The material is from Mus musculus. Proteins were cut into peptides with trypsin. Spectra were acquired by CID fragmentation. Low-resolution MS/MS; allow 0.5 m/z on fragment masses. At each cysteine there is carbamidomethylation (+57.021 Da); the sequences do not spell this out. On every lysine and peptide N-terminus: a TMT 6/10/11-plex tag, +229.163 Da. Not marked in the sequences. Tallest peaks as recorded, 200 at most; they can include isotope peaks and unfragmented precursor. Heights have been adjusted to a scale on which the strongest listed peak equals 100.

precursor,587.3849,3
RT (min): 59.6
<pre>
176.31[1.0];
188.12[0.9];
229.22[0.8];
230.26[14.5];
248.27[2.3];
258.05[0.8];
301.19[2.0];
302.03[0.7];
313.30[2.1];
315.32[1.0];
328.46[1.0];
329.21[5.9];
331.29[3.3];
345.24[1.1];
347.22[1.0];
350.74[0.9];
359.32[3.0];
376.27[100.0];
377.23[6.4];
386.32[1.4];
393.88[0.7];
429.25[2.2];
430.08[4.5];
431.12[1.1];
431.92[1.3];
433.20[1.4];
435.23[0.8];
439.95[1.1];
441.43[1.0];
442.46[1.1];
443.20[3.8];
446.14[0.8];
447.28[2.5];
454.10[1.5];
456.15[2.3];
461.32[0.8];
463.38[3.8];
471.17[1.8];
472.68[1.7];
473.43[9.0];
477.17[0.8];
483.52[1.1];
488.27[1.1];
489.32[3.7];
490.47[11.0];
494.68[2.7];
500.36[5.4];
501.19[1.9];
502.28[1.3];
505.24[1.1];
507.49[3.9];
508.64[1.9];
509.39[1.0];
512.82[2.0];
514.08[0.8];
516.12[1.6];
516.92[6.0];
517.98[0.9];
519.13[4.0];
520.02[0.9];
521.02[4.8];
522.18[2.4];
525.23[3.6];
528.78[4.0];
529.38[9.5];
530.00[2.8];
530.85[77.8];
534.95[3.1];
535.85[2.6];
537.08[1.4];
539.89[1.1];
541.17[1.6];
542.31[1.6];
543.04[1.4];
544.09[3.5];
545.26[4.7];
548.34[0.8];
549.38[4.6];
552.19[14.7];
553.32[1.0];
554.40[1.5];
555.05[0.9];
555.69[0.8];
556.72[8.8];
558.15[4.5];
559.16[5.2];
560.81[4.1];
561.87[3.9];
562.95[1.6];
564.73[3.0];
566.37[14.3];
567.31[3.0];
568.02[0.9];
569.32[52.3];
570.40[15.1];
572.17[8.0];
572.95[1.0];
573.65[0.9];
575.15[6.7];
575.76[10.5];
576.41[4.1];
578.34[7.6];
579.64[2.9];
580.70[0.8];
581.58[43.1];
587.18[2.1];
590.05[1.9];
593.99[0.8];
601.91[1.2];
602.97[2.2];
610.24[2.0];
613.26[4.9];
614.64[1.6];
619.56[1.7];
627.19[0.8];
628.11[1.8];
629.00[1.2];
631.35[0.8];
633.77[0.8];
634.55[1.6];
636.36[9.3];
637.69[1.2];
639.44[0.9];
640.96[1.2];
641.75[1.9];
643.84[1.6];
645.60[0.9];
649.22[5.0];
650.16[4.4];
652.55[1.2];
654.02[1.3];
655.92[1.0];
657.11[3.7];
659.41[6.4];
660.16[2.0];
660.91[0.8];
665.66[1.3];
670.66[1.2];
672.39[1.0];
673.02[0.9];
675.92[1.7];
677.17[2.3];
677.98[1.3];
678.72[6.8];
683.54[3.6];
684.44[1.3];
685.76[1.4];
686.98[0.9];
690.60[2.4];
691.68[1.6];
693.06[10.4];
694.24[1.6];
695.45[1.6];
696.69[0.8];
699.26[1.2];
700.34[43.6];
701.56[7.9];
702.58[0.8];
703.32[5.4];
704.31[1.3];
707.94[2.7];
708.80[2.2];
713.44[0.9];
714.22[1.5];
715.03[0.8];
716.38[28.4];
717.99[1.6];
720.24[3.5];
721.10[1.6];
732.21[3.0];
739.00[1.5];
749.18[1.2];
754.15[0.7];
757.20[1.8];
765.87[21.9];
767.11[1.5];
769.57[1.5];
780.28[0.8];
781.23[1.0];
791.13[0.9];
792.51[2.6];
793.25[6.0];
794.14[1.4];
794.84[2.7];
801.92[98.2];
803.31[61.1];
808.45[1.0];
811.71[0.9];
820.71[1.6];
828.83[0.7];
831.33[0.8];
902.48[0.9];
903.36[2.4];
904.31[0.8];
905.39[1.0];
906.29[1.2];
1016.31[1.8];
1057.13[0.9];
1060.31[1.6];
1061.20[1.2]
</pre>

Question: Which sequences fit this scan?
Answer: VNFLKPNLK [near certain]

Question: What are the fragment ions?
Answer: 376.27 (y1); 530.85 (b5++); 700.34 (y4); 581.58 (parent-H2O+++); 716.38 (y8++); 693.06 (b8++); 529.38 (y5++); 636.36 (b7++); 377.23 (y1 isotope); 329.21 (b1); 703.32 (b4); 443.20 (b2); 489.32 (y2); 704.31 (b4 isotope)